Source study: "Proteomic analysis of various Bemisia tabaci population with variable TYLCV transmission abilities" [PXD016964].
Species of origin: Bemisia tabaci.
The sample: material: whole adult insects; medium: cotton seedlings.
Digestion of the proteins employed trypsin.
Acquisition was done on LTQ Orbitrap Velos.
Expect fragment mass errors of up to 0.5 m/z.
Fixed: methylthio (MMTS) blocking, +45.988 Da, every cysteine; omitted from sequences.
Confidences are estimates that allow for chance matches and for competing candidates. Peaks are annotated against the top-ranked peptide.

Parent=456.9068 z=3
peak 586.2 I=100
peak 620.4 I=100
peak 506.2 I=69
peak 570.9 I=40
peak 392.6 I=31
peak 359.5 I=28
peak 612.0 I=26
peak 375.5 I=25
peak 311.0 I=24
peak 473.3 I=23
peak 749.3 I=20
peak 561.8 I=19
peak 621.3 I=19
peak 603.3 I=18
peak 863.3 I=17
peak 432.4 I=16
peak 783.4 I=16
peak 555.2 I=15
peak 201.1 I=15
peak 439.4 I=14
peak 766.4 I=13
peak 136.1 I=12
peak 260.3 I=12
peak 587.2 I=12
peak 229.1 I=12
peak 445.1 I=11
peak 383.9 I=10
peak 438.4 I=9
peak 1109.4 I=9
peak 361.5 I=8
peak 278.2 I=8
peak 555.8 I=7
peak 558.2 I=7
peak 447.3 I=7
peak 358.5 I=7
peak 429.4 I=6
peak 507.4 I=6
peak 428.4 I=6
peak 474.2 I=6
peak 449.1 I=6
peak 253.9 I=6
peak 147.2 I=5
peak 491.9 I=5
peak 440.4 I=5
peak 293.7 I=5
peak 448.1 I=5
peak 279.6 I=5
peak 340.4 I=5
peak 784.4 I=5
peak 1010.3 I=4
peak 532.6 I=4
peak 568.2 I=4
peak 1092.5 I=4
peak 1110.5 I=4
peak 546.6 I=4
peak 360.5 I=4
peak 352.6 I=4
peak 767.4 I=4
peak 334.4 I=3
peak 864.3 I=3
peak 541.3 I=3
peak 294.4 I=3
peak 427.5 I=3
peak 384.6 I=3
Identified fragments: 147.2 y1; 260.3 y2; 620.4 y5; 311.0 y5^2; 783.4 y6; 392.6 y6^2; 449.1 y7^2; 570.9 y9^2; 229.1 b2; 473.3 b4; 586.2 b5; 293.7 b5^2; 749.3 b6; 375.5 b6^2; 863.3 b7; 432.4 b7^2; 1010.3 b8; 1109.4 b9; 555.2 b9^2; 612.0 b10^2; 766.4 y6-NH3; 561.8 y9-H2O^2; 568.2 b5-H2O; 1092.5 b9-NH3; 201.1 a2; 445.1 a4; 506.2 y4 or y8^2; 136.1 Imm-Y; 474.2 b4 13C; 587.2 b5 13C; 621.3 y5 13C; 767.4 y6-NH3 13C; 784.4 y6 13C; 864.3 b7 13C; 1110.5 b9 13C
Call: DLEDLYNFVIK [99%]
Theoretical neutral mass: 1367.6973 Da; Precursor mass error: +0.9 ppm; Matched intensity: 78%; Bonds covered: 8 of 10; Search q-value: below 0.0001; From protein: Thioredoxin domain-containing protein (BEMITA_LOCUS11181, A0A9P0AIV2); Location: 386-396; Protein's organism: Bemisia tabaci